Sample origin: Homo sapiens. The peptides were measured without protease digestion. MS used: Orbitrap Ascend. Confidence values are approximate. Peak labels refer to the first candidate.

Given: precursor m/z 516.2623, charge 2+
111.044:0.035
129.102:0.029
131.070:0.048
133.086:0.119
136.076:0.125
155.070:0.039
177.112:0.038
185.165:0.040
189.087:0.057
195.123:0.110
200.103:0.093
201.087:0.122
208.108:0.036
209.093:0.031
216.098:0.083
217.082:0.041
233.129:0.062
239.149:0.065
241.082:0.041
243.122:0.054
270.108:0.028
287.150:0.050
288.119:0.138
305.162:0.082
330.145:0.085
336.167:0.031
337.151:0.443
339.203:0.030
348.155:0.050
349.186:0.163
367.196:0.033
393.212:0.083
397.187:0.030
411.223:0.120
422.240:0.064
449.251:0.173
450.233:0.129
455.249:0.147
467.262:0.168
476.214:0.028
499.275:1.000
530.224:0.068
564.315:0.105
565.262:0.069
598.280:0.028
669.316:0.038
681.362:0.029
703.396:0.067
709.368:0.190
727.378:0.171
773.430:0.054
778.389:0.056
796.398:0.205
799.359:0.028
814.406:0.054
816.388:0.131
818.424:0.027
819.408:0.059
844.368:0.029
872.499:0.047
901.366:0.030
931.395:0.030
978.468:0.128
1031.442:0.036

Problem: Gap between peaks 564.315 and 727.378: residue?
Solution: The step is 163.063; tyrosine (Y) has residue mass 163.063 and matches it.

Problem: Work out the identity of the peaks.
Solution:
565.262	y5
467.262	b4
564.315	b5
727.378	b6
814.406	b7
200.103	y2-18
201.087	y2-17
288.119	y3-17
208.108	b2-18
209.093	b2-17
336.167	b3-18
337.151	b3-17
449.251	b4-18
450.233	b4-17
709.368	b6-18
796.398	b7-18
330.145	int(PYS-18)
339.203	int(PQL)
348.155	int(PYS)
476.214	int(PYSQ)
136.076	Y immonium

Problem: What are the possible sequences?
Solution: QPQLPYSQA - high, 99%

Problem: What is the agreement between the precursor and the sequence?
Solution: Calculated m/z: 516.2615; error: +1.6 ppm.

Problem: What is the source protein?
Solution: TSC22 domain family protein 1 (TSC22D1, Q15714), residues 602 to 610.

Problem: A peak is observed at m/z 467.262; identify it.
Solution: Ion b4 is the peak at m/z 467.262: the first 4 residues (QPQL), charge 1+.

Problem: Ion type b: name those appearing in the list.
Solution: b4, b5, b6 and b7.